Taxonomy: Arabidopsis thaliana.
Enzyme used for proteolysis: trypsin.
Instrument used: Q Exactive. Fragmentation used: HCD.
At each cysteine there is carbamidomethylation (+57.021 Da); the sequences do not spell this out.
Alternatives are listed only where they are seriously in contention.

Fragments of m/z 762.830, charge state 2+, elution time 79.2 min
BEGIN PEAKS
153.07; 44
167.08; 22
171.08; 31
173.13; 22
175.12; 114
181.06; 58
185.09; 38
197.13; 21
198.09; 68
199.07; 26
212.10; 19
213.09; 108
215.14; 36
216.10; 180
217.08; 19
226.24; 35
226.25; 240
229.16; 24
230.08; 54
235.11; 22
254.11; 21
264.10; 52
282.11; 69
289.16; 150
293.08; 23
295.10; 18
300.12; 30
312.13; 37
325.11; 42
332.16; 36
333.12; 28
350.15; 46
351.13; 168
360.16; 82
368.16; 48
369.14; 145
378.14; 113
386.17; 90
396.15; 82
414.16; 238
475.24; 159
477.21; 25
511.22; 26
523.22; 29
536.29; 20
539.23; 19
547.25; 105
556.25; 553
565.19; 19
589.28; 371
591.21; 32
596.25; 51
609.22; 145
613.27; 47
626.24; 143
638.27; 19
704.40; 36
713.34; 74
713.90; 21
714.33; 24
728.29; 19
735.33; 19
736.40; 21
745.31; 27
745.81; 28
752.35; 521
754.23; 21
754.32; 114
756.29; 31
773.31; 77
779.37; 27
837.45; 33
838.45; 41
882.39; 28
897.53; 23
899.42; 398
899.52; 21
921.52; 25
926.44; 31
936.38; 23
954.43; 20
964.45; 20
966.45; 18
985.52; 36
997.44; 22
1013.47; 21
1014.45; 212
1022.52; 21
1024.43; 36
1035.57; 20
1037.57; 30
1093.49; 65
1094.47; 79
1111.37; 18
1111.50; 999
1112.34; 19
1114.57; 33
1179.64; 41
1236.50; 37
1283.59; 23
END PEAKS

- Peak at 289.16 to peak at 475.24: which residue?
  Spacing 186.08 -> tryptophan (W), residue mass 186.08.

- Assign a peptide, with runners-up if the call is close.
  (-17.03)-QSTNPDFYNWNR
Assignment confidence: confident

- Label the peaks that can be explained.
  a2 (171.08), y1 (175.12), b2-H2O (181.06), int(PD-CO) (185.09), int(TN-H2O) (198.09), b2 (199.07), int(NP) (212.10), int(PD) (213.09), int(TN) (216.10), b3-H2O (282.11), y2 (289.16), b3 (300.12), int(PDF) (360.16), a4 (386.17), b4-H2O (396.15), b4 (414.16), y3 (475.24), b5 (511.22), int(PDFY) (523.22), y8-H2O++ (547.25), y8++ (556.25), y4 (589.28), b6-NH3 (609.22), y9++ (613.27), b6 (626.24), y5-NH3 (735.33), y5 (752.35), precursor-NH3++ (754.32), b7-NH3 (756.29), b7 (773.31), y6-NH3 (882.39), y6 (899.42), y7 (1014.45), y8-H2O (1093.49), y8-NH3 (1094.47), y8 (1111.50), b10 (1236.50)

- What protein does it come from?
  Pectin acetylesterase 11 (PAE11, Q9FH82), residues 104 to 115; it is shared, with other genes numbering 6.

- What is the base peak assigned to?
  The identity of the m/z 1111.50 peak is y8: the last 8 residues (PDFYNWNR), charge 1+.